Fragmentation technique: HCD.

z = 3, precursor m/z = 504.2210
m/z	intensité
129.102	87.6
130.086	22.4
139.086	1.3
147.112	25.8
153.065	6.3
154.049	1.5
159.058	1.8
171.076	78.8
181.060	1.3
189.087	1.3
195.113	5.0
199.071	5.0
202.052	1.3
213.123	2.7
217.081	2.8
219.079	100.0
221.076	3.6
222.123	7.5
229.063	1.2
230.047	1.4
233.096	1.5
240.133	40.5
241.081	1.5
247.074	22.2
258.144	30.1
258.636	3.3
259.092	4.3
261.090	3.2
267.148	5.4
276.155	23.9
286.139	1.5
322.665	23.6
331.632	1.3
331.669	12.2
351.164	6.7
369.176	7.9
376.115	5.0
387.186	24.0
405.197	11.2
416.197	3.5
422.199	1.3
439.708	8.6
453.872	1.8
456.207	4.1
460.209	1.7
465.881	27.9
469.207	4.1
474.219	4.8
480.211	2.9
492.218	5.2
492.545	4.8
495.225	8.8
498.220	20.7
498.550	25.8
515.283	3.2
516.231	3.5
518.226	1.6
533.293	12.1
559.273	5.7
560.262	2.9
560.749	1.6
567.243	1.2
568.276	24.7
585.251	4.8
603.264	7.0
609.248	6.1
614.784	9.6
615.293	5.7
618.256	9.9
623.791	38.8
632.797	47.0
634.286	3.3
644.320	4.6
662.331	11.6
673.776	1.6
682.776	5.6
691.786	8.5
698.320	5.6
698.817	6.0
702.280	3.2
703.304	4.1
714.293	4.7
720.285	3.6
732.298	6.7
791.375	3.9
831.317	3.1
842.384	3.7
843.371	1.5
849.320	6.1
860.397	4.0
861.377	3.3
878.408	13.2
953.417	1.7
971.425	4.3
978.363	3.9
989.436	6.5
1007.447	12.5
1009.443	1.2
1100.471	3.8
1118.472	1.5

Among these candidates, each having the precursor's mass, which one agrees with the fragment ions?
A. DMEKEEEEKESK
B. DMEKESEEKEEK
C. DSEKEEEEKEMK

B, which is DMEKESEEKEEK.

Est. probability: 0.90
Fragment assignments: y1 = 147.112, y2 = 276.155, y3 = 405.197, y4 = 533.293, y4^2+ = 267.148, y5 = 662.331, y5^2+ = 331.669, y6 = 791.375, y7 = 878.408, y7^2+ = 439.708, y8 = 1007.447, y9^2+ = 568.276, y10^2+ = 632.797, y10^3+ = 422.199, y11^2+ = 698.320, y11^3+ = 465.881, b2 = 247.074, b3 = 376.115, b6 = 720.285, b7 = 849.320, b8 = 978.363, b10^2+ = 618.256, b11^2+ = 682.776, y1-H2O = 129.102, y1-NH3 = 130.086, y2-H2O = 258.144, y3-H2O = 387.186, y4-H2O = 515.283, y4-NH3^2+ = 258.636, y5-H2O = 644.320, y5-H2O^2+ = 322.665, y7-H2O = 860.397, y7-NH3 = 861.377, y8-H2O = 989.436, y8-H2O^2+ = 495.225, y9-H2O^2+ = 559.273, y10-H2O^2+ = 623.791, b2-H2O = 229.063, b6-H2O = 702.280, b7-H2O = 831.317, b10-H2O^2+ = 609.248, b11-H2O^2+ = 673.776, a2 = 219.079, precursor-H2O^3+ = 498.220, precursor-NH3^3+ = 498.550, int ES-CO = 189.087, int ES-H2O = 199.071, int ES = 217.081, int ME-CO = 233.096, int EE-H2O = 241.081, int EE = 259.092, int ME = 261.090, int EKES = 474.219, int EEKE = 516.231, int MEKE = 518.226, y11^2+ 13C = 698.817